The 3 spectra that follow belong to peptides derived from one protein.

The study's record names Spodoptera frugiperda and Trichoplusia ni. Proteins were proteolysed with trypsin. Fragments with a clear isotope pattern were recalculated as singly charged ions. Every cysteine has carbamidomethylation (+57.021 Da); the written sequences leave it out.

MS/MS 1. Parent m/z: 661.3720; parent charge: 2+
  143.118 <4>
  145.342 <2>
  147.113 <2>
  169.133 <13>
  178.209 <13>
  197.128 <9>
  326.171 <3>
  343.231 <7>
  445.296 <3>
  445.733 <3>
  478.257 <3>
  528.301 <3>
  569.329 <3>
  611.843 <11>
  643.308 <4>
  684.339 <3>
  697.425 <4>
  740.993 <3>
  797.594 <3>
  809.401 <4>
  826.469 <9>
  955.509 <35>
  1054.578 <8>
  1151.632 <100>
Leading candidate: VAPVEEKPEPVK
Conf.: very strong, 99%
Peak assignments: 147.11 is y1 | 343.23 is y3 | 569.33 is y5 | 697.43 is y6 | 826.47 is y7 | 955.51 is y8 | 478.26 is y8++ | 1054.58 is y9 | 1151.63 is y10 | 611.84 is y11++ | 143.12 is a2 | 169.13 is internal PV-CO | 197.13 is internal PV | 326.17 is internal PVE

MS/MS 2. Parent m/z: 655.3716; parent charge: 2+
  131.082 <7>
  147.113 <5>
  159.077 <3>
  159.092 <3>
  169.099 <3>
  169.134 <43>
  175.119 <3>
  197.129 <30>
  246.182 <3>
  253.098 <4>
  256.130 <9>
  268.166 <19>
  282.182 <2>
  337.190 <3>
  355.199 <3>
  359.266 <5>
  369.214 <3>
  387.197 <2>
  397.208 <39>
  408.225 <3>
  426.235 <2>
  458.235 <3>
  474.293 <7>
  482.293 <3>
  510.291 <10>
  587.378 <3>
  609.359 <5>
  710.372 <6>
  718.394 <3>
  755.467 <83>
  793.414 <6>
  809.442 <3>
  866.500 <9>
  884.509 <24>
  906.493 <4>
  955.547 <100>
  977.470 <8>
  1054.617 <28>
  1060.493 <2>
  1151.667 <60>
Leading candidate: SAPVAEPAIDIVK
Conf.: very strong, 99%
Peak assignments: 147.11 is y1 | 246.18 is y2 | 359.27 is y3 | 474.29 is y4 | 587.38 is y5 | 755.47 is y7 | 884.51 is y8 | 955.55 is y9 | 1054.62 is y10 | 1151.67 is y11 | 159.08 is b2 | 256.13 is b3 | 355.20 is b4 | 426.24 is b5 | 866.50 is y8-H2O | 337.19 is b4-H2O | 408.23 is b5-H2O | 131.08 is a2 | 169.10 is internal AP | 169.13 is internal PV-CO | 197.13 is internal PV | 268.17 is internal APV | 282.18 is internal PAI | 397.21 is internal PVAE | 510.29 is internal PAIDI | 609.36 is internal PAIDIV

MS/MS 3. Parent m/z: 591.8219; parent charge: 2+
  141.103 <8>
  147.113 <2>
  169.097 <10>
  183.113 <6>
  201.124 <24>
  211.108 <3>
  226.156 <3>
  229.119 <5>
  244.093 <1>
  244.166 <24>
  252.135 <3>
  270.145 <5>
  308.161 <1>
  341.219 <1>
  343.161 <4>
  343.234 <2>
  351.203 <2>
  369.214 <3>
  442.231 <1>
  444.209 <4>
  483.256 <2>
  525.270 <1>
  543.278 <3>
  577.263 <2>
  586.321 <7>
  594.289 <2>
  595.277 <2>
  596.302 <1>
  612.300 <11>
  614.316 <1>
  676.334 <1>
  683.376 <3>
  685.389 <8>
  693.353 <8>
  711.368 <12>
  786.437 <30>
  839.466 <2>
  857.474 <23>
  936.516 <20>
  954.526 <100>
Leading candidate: EVPATVNEVPK
Conf.: very strong, 99%
Peak assignments: 147.11 is y1 | 244.17 is y2 | 343.23 is y3 | 586.32 is y5 | 685.39 is y6 | 786.44 is y7 | 857.47 is y8 | 954.53 is y9 | 229.12 is b2 | 711.37 is b7 | 226.16 is y2-H2O | 839.47 is y8-H2O | 936.52 is y9-H2O | 211.11 is b2-H2O | 308.16 is b3-H2O | 693.35 is b7-H2O | 201.12 is a2 | 683.38 is a7 | 141.10 is internal PA-CO | 169.10 is internal PA | 244.09 is internal NE | 252.14 is internal PAT-H2O | 270.15 is internal PAT | 343.16 is internal VNE | 369.21 is internal VPAT | 442.23 is internal VNEV | 444.21 is internal TVNE | 483.26 is internal PATVN | 612.30 is internal PATVNE

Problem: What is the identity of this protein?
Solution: Neurofilament heavy polypeptide-like (LOC113499990, A0A7E5W7G3, Trichoplusia ni).

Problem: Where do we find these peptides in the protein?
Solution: EVPATVNEVPK (129-139), SAPVAEPAIDIVK (145-157), VAPVEEKPEPVK (307-318).

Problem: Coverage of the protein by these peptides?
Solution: Coverage by residue: 36 of 438 (8%).